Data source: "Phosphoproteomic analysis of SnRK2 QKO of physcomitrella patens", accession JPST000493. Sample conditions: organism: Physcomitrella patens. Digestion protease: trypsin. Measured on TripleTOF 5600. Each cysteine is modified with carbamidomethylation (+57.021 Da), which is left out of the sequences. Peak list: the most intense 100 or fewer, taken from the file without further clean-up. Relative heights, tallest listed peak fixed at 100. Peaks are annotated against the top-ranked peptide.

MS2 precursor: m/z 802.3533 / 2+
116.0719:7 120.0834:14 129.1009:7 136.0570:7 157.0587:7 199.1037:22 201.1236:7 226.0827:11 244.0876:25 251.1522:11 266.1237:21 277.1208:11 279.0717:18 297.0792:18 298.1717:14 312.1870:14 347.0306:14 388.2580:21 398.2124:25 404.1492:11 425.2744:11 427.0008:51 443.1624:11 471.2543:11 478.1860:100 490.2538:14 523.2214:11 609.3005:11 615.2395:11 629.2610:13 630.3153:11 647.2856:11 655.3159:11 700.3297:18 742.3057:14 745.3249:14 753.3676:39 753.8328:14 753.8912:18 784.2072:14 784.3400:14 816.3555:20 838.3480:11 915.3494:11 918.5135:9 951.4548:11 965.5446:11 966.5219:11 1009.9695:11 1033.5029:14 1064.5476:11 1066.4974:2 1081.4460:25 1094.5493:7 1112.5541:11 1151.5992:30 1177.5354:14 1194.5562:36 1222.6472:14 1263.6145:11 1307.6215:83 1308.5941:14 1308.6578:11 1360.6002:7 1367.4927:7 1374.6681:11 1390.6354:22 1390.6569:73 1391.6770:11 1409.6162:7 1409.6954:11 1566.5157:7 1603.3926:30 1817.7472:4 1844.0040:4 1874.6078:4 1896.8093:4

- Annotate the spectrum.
  116.0719 y1, 199.1037 y2-H3PO4, 226.0827 b2-H2O, 244.0876 b2, 279.0717 y2-H2O, 297.0792 y2, 312.1870 y3-H3PO4, 425.2744 y4-H3PO4, 745.3249 y12^2, 753.3676 precursor-H3PO4^2, 1081.4460 b9, 1177.5354 b10-NH3, 1194.5562 b10, 1307.6215 b11, 1360.6002 y11, 1390.6569 b12-H3PO4, 1391.6770 y12-H3PO4

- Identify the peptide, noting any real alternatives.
  NENDTELHQILT[Phospho]P [firm, 99%]